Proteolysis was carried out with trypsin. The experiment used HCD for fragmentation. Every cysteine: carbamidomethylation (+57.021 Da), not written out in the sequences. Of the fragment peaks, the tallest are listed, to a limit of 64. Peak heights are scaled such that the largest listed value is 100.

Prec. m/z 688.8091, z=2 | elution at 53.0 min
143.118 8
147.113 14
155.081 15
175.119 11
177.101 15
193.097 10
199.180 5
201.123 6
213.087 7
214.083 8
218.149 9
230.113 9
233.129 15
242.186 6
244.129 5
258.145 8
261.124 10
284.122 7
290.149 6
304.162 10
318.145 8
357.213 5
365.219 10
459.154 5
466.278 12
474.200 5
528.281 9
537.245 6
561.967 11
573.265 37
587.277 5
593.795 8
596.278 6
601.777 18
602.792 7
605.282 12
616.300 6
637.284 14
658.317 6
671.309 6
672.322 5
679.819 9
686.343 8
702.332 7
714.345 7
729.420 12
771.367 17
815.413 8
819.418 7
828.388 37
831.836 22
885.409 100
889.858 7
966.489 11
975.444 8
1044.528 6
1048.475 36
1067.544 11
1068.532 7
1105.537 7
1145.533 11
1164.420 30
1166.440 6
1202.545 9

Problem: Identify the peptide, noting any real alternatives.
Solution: SSGPYGGGGQ[+0.9840]YFAK - 99%

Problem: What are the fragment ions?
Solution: y1 147.113, internal GP 155.081, y2-NH3 201.123, b3-H2O 214.083, y2 218.149, internal PY-CO 233.129, internal PY 261.124, internal GPY 318.145, y3 365.219, b5-H2O 474.200, y4 528.281, y11++ 573.265, y12++ 601.777, y6 714.345, y7 771.367, y8 828.388, y9 885.409, y10 1048.475, y11 1145.533, y12 1202.545

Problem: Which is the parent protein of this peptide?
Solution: Heterogeneous nuclear ribonucleoprotein A1 (HNRNPA1, P09651), residues 337 to 350; the same sequence is also encoded elsewhere (other genes: 1).

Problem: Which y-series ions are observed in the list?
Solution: y1, y2, y3, y4, y6, y7, y8, y9, y10, y11 and y12.

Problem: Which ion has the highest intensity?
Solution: For m/z 885.409, the assignment is y9: the last 9 residues (GGGGQYFAK), charge 1+.

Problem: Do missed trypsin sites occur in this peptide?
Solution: Zero missed sites.